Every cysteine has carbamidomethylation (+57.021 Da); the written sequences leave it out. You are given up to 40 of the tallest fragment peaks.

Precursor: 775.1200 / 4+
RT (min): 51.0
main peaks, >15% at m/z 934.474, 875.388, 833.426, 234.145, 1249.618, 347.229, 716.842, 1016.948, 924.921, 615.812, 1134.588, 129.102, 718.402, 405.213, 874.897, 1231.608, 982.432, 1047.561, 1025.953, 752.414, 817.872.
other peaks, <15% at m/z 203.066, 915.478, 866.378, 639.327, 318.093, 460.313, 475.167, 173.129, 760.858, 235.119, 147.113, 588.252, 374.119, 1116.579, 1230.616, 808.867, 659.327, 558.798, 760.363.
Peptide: KFEPHLYSLDSN(+0.98)SDDVDSLTDEEILSK
Match confidence: strong
Also possible: none close
Mods: deamidation on N12 | Mass error: +6.8 ppm | Bonds covered: 20 of 26 | From protein: Synaptotagmin-17 (SYT17, Q9BSW7) | Protein positions: 156-182 | Measured neutral mass: 3096.451 Da
Identified fragments: y1 (147.113), y2 (234.145), y3 (347.229), y4 (460.313), y6 (718.402), y7 (833.426), y8 (934.474), y9 (1047.561), y10 (1134.588), y11 (1249.618), b3 (405.213), b5 (639.327), b6 (752.414), b7 (915.478), b10 (1230.616), b10^2 (615.812), b11^2 (659.327), b12^2 (716.842), b13^2 (760.363), b14^2 (817.872), b15^2 (875.388), b16^2 (924.921), b17^2 (982.432), b18^2 (1025.953), y1-H2O (129.102), y10-H2O (1116.579), y10-H2O^2 (558.798), y11-H2O (1231.608), b14-H2O^2 (808.867), b15-H2O^2 (866.378), b18-H2O^2 (1016.948), int. DS (203.066), int. PH (235.119), int. DSN(+0.98) (318.093), int. DEE (374.119), int. TDEE (475.167), b13^2 M+1 (760.858)

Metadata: This one is from Homo sapiens. Cleaved with trypsin. The spectra were recorded with HCD fragmentation.